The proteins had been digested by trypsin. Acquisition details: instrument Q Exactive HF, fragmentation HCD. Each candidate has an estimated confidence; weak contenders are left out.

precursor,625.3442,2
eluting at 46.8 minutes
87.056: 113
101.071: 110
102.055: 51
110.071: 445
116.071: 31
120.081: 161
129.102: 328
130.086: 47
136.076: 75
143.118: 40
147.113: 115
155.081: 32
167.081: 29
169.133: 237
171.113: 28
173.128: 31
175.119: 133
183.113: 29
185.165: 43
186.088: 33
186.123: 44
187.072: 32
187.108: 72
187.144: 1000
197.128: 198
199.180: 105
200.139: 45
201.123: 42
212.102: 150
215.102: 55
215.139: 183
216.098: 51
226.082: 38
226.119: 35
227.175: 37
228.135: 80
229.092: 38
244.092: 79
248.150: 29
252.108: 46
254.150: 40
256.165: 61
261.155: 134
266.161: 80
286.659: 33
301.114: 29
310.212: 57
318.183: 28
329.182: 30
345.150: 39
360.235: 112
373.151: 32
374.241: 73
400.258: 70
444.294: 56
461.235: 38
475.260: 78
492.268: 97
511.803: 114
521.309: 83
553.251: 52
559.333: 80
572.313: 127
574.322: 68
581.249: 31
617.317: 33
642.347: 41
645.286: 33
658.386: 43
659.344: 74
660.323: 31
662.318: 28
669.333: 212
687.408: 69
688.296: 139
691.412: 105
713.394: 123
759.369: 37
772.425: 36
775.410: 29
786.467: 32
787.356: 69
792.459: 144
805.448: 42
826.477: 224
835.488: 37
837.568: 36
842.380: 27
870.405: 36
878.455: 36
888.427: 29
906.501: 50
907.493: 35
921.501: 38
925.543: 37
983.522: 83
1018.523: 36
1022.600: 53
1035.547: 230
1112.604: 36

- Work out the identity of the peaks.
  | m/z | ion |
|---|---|
| 147.113 | y1 +K |
| 261.155 | y2 +N |
| 374.241 | y3 +I |
| 521.309 | y4 +F |
| 691.412 | y6 +GL |
| 792.459 | y7 +T |
| 921.501 | y8 +E |
| 1035.547 | y9 +N |
| 215.139 | b2 +TI |
| 329.182 | b3 +N |
| 129.102 | y1-H2O |
| 130.086 | y1-NH3 |
| 1018.523 | y9-NH3 |
| 197.128 | b2-H2O |
| 187.144 | a2 |
| 318.183 | internal-GLF |
| 87.056 | imm. N |
| 102.055 | imm. E |
| 120.081 | imm. F |

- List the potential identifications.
  TINETGLFINK [confident]
Further peaks fit a co-eluting peptide: LLPVLAQNPGVK, charge 2, m/z 624.89; its peaks: b2 227.175, y4 400.258, y7 713.394, y8 826.477, y9 925.543, y10 1022.600